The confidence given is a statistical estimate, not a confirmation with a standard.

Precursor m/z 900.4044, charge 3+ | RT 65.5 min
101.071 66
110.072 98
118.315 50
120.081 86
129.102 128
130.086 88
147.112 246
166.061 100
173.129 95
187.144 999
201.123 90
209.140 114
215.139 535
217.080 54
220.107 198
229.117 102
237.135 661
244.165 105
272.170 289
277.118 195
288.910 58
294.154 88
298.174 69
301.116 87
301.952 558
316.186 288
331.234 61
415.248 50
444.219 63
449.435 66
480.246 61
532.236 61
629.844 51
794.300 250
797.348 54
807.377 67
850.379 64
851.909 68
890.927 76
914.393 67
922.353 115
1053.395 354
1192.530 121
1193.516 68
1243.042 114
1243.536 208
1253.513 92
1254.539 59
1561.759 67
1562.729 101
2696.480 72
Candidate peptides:
1) TITVDESEKLNSESIMQDENC(cam)EK - very likely
Monoisotopic mass: 2698.1950 Da
Mass error: -1.3 ppm
Share of listed intensity explained: 50%
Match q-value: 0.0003
Precursor neutral mass: 2698.191 Da
Residues the ladder does not order: T1-I2, D5-E13, S14-I15, D18-E22
Labelled peaks:
187.144 → a2+
215.139 → b2+
1053.395 → y8+
316.186 → b3+
794.300 → y6+
147.112 → y1+
1243.536 → y21++ iso1
129.102 → y1-H2O+
1192.530 → y20++
922.353 → y7+
1243.042 → y21++
173.129 → internal TV-CO
1253.513 → y10+
201.123 → internal TV
130.086 → y1-NH3+
298.174 → b3-H2O+
101.071 → immonium Q
217.080 → internal ES
415.248 → b4+

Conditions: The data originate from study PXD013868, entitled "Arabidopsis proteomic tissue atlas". Organism of origin: Arabidopsis thaliana. The sample: strain: Columbia-0; genotype: wild type. Cleavage enzyme: trypsin. Fragment spectra were generated by HCD and measured on Q Exactive HF.